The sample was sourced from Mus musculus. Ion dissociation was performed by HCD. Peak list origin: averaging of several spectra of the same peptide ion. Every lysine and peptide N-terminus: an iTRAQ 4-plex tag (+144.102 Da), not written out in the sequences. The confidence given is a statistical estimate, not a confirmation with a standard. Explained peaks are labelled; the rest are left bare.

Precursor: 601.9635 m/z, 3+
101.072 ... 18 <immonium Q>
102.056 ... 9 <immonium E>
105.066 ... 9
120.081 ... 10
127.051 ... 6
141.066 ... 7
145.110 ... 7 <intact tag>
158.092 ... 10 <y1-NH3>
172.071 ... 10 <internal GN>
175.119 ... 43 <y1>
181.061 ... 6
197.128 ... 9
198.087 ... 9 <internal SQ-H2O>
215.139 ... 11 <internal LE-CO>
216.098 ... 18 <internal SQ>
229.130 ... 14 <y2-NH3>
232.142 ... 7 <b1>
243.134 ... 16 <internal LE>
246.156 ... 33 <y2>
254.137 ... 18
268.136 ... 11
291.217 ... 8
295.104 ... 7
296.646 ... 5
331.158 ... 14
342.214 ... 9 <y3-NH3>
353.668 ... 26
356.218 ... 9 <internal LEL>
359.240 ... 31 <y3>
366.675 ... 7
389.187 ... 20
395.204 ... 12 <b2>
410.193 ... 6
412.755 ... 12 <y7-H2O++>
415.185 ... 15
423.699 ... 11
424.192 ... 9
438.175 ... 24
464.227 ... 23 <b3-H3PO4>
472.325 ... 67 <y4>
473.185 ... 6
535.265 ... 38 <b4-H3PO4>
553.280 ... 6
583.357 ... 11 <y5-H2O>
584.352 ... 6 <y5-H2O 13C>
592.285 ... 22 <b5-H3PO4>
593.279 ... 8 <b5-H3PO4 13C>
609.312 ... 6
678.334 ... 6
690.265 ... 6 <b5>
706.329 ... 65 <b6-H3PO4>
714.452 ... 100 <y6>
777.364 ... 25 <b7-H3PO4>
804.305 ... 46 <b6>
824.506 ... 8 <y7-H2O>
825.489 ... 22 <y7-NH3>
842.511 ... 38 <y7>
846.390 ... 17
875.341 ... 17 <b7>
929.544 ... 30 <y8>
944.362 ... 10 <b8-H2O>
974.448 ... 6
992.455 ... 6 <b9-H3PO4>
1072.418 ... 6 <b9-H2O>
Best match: SYS(ph)AGNASQLELLAR (confident)
Mods: phosphorylation on S3
Share of listed intensity explained: 75%
Cleavages seen: 11 of 14
Stretches of unproven order: S3-G5, L10-E11